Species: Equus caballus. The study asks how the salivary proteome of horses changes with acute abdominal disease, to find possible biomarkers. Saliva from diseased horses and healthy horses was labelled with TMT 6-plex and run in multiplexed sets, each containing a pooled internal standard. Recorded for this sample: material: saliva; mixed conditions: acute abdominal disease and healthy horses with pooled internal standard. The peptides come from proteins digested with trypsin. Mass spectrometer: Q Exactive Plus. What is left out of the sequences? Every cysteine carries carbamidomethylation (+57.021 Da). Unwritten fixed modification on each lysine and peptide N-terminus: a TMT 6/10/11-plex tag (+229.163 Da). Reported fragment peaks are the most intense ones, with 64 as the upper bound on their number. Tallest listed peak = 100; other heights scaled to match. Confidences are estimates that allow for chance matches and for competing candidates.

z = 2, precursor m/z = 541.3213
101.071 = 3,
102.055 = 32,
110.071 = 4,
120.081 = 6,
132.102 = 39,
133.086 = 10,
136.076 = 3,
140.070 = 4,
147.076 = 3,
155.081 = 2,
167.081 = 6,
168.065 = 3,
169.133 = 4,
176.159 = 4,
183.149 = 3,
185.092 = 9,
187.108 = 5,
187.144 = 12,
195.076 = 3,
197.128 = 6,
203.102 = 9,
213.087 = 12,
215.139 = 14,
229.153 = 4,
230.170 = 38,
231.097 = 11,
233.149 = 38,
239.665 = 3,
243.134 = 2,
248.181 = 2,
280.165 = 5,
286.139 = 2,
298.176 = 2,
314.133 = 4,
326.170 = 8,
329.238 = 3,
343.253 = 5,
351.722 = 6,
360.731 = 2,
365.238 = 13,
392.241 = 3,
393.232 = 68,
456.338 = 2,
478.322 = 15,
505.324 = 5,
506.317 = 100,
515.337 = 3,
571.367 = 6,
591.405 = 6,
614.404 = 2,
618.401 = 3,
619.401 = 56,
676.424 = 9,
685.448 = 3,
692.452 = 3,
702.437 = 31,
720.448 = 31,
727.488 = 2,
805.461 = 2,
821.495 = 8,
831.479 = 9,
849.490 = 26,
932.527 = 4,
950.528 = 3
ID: YIITETL
Certainty: confident
PTMs: only the fixed ones
Precursor mass error: +1.0 ppm
Backbone bonds with an ion: 6 of 6
Species: Equus caballus
Order not shown by the fragments: none
Ions assigned: 506.317 = b_2 | 393.232 = b_1 | 619.401 = b_3 | 132.102 = y_1 | 230.170 = whole tag | 233.149 = y_2 | 102.055 = imm(E) | 720.448 = b_4 | 702.437 = b_4-H2O | 849.490 = b_5 | 478.322 = a_2 | 215.139 = y_2-H2O | 365.238 = a_1 | 213.087 = int(TE-H2O) | 231.097 = int(TE) | 203.102 = int(TE-CO) | 831.479 = b_5-H2O | 821.495 = a_5 | 591.405 = a_3 | 932.527 = b_6-H2O | 136.076 = imm(Y) | 692.452 = a_4